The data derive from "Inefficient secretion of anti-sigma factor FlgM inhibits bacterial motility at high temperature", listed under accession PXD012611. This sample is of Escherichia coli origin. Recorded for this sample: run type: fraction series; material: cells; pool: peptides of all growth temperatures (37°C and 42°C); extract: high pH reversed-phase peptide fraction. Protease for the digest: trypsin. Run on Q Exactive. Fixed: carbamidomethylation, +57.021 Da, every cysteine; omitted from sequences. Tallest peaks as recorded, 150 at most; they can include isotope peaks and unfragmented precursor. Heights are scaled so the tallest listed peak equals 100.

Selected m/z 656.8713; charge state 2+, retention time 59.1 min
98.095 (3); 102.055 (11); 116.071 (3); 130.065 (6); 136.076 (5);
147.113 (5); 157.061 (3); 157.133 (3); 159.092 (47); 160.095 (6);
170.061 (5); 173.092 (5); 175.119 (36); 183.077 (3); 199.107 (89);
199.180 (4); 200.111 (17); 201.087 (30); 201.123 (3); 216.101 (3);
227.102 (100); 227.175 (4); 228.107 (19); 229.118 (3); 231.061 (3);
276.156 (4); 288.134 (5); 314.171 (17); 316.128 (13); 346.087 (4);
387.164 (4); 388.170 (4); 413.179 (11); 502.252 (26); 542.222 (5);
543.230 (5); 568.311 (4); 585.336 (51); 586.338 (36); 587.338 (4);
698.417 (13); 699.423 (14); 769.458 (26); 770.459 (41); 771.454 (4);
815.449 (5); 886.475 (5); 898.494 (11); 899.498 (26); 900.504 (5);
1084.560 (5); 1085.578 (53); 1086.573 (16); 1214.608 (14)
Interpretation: EALLAVTIPEEK
Confidence in the match: confident
Other contenders: n/a
Modified residues: none; Chemical formula: C59H101N13O20; Mass error: -0.4 ppm; Bond coverage: 7 of 11; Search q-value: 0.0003; Protein match: L-threonine dehydratase biosynthetic IlvA (ilvA, P04968); Location: 338-349; Stretches of unproven order: E1-A2, L4-A5, V6-T7, P9-E10
Peak labels:
ion	m/z
y1+	147.113
y2+	276.156
y4+	502.252
y7+	815.449
b2+	201.087
b3+	314.171
b7+	698.417
y3-NH3+	388.170
b2-H2O+	183.077
a1+	102.055
a2+	173.092